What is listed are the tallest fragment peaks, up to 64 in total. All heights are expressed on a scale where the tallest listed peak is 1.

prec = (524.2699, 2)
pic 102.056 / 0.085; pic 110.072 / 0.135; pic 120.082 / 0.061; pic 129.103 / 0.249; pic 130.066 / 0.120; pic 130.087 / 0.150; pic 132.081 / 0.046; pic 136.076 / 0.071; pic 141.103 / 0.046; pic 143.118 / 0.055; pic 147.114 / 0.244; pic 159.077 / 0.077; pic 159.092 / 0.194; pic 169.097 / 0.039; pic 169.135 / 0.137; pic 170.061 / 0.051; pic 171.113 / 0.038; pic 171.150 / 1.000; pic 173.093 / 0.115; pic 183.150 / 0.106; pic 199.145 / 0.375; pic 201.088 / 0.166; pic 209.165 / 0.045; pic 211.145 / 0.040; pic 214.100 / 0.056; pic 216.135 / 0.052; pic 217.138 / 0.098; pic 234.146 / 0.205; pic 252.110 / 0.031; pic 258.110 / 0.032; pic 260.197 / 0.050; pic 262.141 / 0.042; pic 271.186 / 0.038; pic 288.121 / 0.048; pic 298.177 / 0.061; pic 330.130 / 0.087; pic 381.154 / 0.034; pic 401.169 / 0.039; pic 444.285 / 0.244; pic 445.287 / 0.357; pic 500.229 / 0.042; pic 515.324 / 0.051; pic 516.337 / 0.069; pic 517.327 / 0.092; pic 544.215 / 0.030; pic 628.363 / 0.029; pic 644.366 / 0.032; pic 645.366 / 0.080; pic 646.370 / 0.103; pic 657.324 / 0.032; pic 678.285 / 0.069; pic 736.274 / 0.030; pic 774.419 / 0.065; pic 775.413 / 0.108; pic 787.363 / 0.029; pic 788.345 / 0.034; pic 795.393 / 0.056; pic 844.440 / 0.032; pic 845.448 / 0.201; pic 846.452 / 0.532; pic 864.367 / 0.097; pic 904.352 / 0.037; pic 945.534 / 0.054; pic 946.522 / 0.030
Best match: LMNHEYLK, probability 90%
Modifications: none
Calculated mass: 1046.5219 Da
Bond coverage: 2 of 7
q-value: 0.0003
Protein match: non-specific serine/threonine protein kinase (YPK1, Q59QB9)
Species: Candida albicans
Residues whose order the peaks leave open: L1-Y6
Interpreted peaks: 129.103 is y1-H2O; 147.114 is y1; 130.087 is y1-NH3; 110.072 is Imm-H; 217.138 is a2; 102.056 is Imm-E; 136.076 is Imm-Y; 260.197 is y2; 788.345 is b6

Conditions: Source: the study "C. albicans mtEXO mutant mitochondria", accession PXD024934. The origin of the sample is Candida albicans. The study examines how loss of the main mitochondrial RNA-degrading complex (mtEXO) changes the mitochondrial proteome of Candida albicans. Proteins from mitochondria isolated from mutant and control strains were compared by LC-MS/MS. Sample conditions: material: isolated mitochondria; extract: FASP trypsin digest. Enzyme used for proteolysis: trypsin. Instrument: LTQ Orbitrap Elite; fragmentation: HCD.